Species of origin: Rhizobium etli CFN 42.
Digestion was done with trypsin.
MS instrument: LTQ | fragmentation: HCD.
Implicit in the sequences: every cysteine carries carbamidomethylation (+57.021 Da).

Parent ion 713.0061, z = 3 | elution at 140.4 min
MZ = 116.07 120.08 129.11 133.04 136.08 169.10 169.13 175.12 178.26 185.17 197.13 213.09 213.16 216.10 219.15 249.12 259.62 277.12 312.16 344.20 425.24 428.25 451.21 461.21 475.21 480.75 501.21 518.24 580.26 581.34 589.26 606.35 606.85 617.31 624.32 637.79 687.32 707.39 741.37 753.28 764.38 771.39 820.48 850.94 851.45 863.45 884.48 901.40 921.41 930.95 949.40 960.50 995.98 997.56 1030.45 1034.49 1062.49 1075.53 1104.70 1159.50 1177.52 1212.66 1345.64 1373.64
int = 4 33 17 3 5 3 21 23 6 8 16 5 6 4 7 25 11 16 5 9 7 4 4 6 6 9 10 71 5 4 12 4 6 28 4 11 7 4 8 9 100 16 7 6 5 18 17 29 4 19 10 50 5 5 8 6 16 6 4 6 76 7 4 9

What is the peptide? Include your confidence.
FECCRPVLDPVFVPMDR (firm, 99%)

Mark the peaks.
Imm-F at 120.08 | Imm-C(cam) at 133.04 | internal PV-CO at 169.13 | y_1 at 175.12 | internal VL-CO at 185.17 | internal PV at 197.13 | internal DP at 213.09 | internal VL at 213.16 | a_2 at 249.12 | y_4^2+ at 259.62 | b_2 at 277.12 | internal DPV at 312.16 | internal PVF at 344.20 | internal PVLD at 425.24 | b_7^2+ at 475.21 | y_8^2+ at 480.75 | y_4-NH3 at 501.21 | y_4 at 518.24 | b_9-H2O^2+ at 580.26 | b_9^2+ at 589.26 | y_5 at 617.31 | b_10^2+ at 637.79 | b_11^2+ at 687.32 | b_5 at 753.28 | y_6 at 764.38 | y_14^2+ at 850.94 | y_7 at 863.45 | a_7 at 921.41 | y_15^2+ at 930.95 | b_7 at 949.40 | y_8 at 960.50 | a_8 at 1034.49 | b_8 at 1062.49 | y_9 at 1075.53 | b_9-H2O at 1159.50 | b_9 at 1177.52 | a_11 at 1345.64 | b_11 at 1373.64